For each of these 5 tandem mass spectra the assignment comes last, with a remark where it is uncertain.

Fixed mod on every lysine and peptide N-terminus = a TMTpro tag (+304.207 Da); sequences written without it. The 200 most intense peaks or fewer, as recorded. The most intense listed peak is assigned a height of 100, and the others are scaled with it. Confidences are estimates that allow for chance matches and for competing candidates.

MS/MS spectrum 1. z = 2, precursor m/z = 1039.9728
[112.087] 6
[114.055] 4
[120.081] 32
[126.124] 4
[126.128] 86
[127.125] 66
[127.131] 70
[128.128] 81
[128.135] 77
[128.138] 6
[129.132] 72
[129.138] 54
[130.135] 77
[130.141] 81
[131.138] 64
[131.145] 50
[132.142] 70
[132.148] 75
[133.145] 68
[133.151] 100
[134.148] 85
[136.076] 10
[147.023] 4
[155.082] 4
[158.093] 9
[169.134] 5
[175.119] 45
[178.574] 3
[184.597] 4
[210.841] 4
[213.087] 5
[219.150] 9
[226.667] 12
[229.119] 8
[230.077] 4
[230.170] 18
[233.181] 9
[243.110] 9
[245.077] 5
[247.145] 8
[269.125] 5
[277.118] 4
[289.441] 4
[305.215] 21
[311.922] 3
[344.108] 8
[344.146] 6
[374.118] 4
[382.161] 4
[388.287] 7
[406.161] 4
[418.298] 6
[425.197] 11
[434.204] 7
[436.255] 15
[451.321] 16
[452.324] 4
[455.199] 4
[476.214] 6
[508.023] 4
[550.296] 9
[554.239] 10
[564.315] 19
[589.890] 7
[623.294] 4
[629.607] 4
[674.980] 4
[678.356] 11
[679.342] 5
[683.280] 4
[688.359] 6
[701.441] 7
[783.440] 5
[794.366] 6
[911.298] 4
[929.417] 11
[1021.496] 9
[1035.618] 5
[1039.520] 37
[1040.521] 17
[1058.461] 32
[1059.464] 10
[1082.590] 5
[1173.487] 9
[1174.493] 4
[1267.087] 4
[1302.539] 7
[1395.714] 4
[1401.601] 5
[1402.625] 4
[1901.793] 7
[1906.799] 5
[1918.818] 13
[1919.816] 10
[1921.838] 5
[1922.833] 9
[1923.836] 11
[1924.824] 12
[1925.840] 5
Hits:
- MNQVEDEVFEEFCR (secure, 99%)
Bonds covered: 11 of 13 | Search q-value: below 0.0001 | Species: Homo sapiens | Residues whose order the peaks leave open: V8-F9, F12-C13
Peak assignments: immonium R-NH3 (112.087), immonium F (120.081), reporter (126.124), reporter (126.128), reporter (127.125), reporter (127.131), reporter (128.128), reporter (128.135), reporter (128.138), reporter (129.132), reporter (129.138), reporter (130.135), reporter (130.141), reporter (131.138), reporter (131.145), reporter (132.142), reporter (132.148), reporter (133.145), reporter (133.151), reporter (134.148), y1-NH3 (158.093), y1 (175.119), tag ion (305.215), internal VED (344.146), internal EDE (374.118), internal FEE (406.161), y3 (425.197), b1 (436.255), b2 (550.296), y4 (554.239), b3 (678.356), y5 (683.280), y7 (929.417), b6 (1021.496), y8 (1058.461), y8 isotope (1059.464), y9 (1173.487), y9 isotope (1174.493), y10 (1302.539), y11 (1401.601)

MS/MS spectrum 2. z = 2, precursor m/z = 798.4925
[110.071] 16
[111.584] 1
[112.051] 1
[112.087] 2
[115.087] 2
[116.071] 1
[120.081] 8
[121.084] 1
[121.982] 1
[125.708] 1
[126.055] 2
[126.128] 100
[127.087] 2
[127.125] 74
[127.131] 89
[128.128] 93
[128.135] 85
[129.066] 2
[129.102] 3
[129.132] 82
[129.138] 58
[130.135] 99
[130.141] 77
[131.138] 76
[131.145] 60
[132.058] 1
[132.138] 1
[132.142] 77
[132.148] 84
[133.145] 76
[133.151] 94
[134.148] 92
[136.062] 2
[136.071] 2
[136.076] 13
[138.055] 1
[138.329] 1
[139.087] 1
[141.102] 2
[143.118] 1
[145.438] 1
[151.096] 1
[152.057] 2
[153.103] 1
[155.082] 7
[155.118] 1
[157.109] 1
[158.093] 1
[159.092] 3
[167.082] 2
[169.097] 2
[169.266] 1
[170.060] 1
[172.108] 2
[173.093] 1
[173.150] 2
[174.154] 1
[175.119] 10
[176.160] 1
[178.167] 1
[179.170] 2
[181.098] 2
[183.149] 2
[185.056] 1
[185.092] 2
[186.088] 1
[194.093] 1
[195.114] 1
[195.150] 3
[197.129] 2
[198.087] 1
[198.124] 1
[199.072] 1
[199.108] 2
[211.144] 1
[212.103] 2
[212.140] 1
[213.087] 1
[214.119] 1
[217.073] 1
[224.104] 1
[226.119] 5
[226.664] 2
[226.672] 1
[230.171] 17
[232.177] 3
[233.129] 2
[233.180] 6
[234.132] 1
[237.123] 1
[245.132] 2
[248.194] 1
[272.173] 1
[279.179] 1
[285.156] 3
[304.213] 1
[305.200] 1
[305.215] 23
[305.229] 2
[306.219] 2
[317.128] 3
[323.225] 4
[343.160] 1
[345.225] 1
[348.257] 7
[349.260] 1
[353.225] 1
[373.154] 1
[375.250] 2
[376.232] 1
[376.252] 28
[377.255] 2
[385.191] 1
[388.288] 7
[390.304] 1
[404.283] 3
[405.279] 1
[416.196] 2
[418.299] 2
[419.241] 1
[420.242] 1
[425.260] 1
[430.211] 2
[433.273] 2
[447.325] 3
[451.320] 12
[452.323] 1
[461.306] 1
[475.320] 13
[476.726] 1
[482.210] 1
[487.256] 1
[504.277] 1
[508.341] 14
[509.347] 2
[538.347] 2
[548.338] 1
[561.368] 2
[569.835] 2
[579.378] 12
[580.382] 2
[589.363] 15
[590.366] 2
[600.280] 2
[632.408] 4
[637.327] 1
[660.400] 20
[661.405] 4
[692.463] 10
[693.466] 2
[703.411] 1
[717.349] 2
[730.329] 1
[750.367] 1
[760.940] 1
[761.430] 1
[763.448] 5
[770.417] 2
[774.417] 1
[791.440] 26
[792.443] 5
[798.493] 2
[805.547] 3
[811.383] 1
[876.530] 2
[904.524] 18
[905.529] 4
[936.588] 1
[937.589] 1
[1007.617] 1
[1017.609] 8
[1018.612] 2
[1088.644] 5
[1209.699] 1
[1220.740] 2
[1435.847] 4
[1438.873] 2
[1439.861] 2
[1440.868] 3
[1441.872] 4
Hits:
- AVNAMILAGK (secure, 99%)
Bonds covered: 9 of 9 | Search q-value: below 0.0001 | Species: Homo sapiens | Residues whose order the peaks leave open: none
Peak assignments: reporter (126.128), reporter (127.125), reporter (127.131), reporter (128.128), reporter (128.135), internal AG (129.066), reporter (129.132), reporter (129.138), reporter (130.135), reporter (130.141), reporter (131.138), reporter (131.145), reporter (132.138), reporter (132.142), reporter (132.148), reporter (133.145), reporter (133.151), reporter (134.148), internal NA-CO (158.093), internal NA (186.088), internal VN (214.119), internal MI (245.132), internal VNA (285.156), tag ion (305.215), tag ion isotope (306.219), internal NAM (317.128), a1 (348.257), a1 isotope (349.260), b1 (376.252), b1 isotope (377.255), internal VNAM (416.196), internal NAMI (430.211), a2 (447.325), y1 (451.320), y1 isotope (452.323), b2 (475.320), y2 (508.341), y2 isotope (509.347), a3 (561.368), y3 (579.378), y3 isotope (580.382), b3 (589.363), b3 isotope (590.366), a4 (632.408), b4 (660.400), b4 isotope (661.405), y4 (692.463), y4 isotope (693.466), a5 (763.448), b5-NH3 (774.417), b5 (791.440), b5 isotope (792.443), precursor++ (798.493), y5 (805.547), a6 (876.530), b6 (904.524), b6 isotope (905.529), y6 (936.588), y7 (1007.617), b7 (1017.609), b7 isotope (1018.612), b8 (1088.644), y9 (1220.740)

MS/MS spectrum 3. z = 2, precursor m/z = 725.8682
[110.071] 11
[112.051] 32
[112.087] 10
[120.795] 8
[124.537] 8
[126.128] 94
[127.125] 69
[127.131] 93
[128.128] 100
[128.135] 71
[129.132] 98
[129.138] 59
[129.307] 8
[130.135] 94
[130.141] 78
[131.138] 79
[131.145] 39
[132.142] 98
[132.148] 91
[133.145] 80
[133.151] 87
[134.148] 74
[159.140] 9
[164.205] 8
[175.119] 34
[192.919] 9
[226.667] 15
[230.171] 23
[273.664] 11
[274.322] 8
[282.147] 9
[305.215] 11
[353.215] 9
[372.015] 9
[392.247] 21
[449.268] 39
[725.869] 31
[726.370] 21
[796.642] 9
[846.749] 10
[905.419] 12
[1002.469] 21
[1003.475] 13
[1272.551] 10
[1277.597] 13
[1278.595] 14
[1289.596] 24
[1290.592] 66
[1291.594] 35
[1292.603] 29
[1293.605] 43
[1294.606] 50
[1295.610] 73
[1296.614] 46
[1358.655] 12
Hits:
- SGPPPSSGMSSR (probable, 90%)
Bonds covered: 4 of 11 | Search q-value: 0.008 | Species: Homo sapiens | Residues whose order the peaks leave open: P4-S11
Peak assignments: immonium R-NH3 (112.087), reporter (126.128), reporter (127.125), reporter (127.131), reporter (128.128), reporter (128.135), reporter (129.132), reporter (129.138), reporter (130.135), reporter (130.141), reporter (131.138), reporter (131.145), reporter (132.142), reporter (132.148), reporter (133.145), reporter (133.151), reporter (134.148), y1 (175.119), tag ion (305.215), b1 (392.247), b2 (449.268), precursor++ (725.869), precursor++ isotope (726.370), y9 (905.419), y10 (1002.469), y10 isotope (1003.475)

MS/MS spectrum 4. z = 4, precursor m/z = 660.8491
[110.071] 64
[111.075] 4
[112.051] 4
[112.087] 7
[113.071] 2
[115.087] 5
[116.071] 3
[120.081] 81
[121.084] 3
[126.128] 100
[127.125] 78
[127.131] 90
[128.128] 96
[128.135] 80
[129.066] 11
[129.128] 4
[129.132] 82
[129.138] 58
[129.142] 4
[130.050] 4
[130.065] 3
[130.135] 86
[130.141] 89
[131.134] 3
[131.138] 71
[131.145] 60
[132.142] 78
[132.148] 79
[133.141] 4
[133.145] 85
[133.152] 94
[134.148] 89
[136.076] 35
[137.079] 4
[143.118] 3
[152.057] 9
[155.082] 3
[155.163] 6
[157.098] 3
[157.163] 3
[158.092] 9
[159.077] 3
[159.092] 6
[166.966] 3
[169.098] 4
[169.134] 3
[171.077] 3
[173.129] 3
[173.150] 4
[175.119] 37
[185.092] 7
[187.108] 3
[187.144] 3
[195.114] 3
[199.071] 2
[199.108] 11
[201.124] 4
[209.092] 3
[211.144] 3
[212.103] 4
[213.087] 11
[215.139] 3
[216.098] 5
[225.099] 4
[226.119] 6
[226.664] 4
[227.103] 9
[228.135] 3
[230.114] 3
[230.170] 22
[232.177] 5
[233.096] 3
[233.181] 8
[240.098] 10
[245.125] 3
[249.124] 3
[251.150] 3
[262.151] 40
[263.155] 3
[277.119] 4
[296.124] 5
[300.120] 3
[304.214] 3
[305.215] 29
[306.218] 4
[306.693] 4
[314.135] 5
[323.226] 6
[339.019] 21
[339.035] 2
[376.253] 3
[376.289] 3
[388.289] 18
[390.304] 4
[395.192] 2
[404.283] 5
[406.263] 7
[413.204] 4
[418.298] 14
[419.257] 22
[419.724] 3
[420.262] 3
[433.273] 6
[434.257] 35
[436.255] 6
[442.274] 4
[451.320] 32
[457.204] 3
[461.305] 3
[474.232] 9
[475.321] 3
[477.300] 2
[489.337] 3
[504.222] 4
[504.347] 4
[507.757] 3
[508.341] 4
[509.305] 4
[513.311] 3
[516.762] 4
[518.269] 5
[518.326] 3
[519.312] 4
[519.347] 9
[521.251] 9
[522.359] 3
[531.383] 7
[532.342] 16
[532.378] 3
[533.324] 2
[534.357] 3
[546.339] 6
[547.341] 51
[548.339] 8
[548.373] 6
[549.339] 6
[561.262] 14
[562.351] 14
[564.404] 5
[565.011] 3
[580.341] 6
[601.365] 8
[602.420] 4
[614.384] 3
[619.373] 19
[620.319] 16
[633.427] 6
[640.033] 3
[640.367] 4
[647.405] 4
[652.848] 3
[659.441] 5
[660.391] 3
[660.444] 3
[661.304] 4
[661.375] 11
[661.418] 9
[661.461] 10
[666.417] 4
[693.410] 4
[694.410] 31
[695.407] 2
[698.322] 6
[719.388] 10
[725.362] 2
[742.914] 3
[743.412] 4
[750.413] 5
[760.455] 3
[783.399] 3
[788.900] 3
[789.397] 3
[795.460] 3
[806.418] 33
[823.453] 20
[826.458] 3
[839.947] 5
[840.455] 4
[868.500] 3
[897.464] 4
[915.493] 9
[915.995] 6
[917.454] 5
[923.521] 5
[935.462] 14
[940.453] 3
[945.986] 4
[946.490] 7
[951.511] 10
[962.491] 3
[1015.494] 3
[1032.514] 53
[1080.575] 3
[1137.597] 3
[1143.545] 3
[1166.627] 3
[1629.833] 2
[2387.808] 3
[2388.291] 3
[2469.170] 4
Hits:
- NLSMPDLENRLIELHSPDSR (secure, 99%)
Bonds covered: 15 of 19 | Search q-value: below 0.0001 | Species: Homo sapiens | Residues whose order the peaks leave open: E8-R10, P17-D18
Peak assignments: immonium H (110.071), immonium H isotope (111.075), immonium R-NH3 (112.087), reporter (126.128), reporter (127.125), reporter (127.131), reporter (128.128), reporter (128.135), reporter (129.128), reporter (129.132), reporter (129.138), reporter (129.142), reporter (130.135), reporter (130.141), reporter (131.134), reporter (131.138), reporter (131.145), reporter (132.142), reporter (132.148), reporter (133.141), reporter (133.145), reporter (133.152), reporter (134.148), y1-NH3 (158.092), y1 (175.119), y2-NH3 (245.125), y2 (262.151), y2 isotope (263.155), internal SPD (300.120), tag ion (305.215), tag ion isotope (306.218), b1 (419.257), b1 isotope (420.262), y4-NH3 (457.204), y4 (474.232), a2 (504.347), y9-H2O++ (518.269), b2 (532.342), y5 (561.262), b3-H2O (601.365), b3 (619.373), y6 (698.322), internal PDLENR (725.362), b4 (750.413), y13++ (783.399), y14++ (839.947), y14++ isotope (840.455), y15++ (897.464), b13++ (915.493), b13++ isotope (915.995), y8 (940.453), y16++ (945.986), y16++ isotope (946.490), b6 (962.491), y10 (1166.627)

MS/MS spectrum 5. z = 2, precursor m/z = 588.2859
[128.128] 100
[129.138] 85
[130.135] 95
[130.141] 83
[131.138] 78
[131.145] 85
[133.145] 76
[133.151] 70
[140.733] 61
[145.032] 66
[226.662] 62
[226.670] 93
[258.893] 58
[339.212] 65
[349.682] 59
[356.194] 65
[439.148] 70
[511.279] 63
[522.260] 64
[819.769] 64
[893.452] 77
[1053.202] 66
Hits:
- M[Oxidation]SDM[Oxidation]LSR (uncertain, 60%)
Peak assignments: reporter (128.128), reporter (129.138), reporter (130.135), reporter (130.141), reporter (131.138), reporter (131.145), reporter (133.145), reporter (133.151), a2 (511.279), y4 (522.260)

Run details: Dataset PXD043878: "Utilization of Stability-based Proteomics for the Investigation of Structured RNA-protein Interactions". The analysed material came from Homo sapiens. Protease: trypsin. Recorded with HCD fragmentation (instrument: Orbitrap Exploris 480).